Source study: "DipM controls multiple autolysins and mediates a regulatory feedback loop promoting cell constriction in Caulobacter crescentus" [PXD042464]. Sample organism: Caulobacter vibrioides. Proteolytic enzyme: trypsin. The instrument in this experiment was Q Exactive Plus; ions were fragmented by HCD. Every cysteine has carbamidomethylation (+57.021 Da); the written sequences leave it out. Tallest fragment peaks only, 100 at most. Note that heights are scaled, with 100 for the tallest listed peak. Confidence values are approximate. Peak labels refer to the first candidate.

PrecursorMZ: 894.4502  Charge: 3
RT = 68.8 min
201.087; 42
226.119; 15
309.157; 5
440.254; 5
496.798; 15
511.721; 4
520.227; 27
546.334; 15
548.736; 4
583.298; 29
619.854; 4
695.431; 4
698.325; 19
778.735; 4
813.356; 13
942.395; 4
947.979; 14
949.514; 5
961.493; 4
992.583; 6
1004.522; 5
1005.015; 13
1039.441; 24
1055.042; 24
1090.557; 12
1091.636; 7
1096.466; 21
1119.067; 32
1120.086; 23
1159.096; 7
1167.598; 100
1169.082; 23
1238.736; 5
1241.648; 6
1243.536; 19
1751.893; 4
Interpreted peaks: 583.298: y4+, 698.325: y5+, 813.356: y6+, 942.395: y7+, 1039.441: y8+, 520.227: y8++, 1096.466: y9+, 548.736: y9++, 1243.536: y10+, 947.979: y16++, 1004.522: y17++, 1055.042: y18++, 1090.557: y19++, 1119.067: y20++, 1167.598: y21++, 778.735: y21+++, 201.087: b2+, 226.119: PGA internal
Candidate: EAFPGATIVRPSIVFGPEDDFFNR (99%)
Elemental formula: C124H181N31O36 | Calculated monoisotopic mass: 2680.3286 Da | Precursor mass error: +0.1 ppm | Source protein: NADH-ubiquinone oxidoreductase subunit (CCNA_03718, A0A0H3CCA7) | Taxon: Caulobacter vibrioides